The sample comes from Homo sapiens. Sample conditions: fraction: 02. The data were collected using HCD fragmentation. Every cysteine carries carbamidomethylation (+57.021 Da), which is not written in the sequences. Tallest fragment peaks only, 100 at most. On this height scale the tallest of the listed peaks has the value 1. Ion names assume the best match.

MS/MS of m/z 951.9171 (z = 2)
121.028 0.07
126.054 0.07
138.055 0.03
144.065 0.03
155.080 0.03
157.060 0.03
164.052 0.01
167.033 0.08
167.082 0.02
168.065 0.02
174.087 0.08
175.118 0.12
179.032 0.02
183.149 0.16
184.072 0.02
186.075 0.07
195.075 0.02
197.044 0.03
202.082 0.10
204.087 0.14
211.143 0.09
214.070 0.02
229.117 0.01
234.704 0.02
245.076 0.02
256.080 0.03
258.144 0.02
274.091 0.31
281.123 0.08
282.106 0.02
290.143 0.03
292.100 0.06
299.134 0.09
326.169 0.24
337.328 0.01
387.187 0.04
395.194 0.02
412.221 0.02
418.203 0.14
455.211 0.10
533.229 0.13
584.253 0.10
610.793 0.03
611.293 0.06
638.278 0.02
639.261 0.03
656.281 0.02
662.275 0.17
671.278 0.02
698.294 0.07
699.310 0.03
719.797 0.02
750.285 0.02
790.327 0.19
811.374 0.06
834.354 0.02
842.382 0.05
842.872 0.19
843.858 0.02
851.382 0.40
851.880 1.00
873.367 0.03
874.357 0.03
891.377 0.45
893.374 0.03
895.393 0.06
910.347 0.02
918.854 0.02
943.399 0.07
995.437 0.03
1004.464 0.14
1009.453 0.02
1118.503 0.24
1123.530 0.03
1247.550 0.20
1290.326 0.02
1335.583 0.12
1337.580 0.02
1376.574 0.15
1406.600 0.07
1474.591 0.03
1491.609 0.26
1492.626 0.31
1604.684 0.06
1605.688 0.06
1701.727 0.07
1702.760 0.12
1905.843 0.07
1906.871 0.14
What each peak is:
mz,ion
175.118,y1
290.143,y2
418.203,y3
533.229,y4
662.275,y5
790.327,y6
891.377,y7
1004.464,y8
1118.503,y9
1247.550,y10
1376.574,y11
1491.609,y12
1604.684,y13
1701.727,y14
851.382,y14 2+
202.082,b2
299.134,b3
412.221,b4
656.281,b6
873.367,y7-H2O
874.357,y7-NH3
1474.591,y12-NH3
842.382,y14-H2O 2+
842.872,y14-NH3 2+
184.072,b2-H2O
281.123,b3-H2O
282.106,b3-NH3
395.194,b4-NH3
638.278,b6-H2O
639.261,b6-NH3
995.437,b9-NH3
174.087,a2
943.399,parent-NH3 2+
183.149,int(PL-CO)
211.143,int(PL)
229.117,int(LD)
245.076,int(DE)
326.169,int(PLD)
455.211,int(PLDE)
584.253,int(PLDEE)
698.294,int(PLDEEN)
1605.688,y13 iso1
Proposed peptides:
* NSPLDEENLTQEN[Deamidated]QDR: 95%
Explained intensity: 56% | Bonds covered: 14 of 15 | Precursor neutral mass: 1901.820 Da | Residues the ladder does not order: N1-S2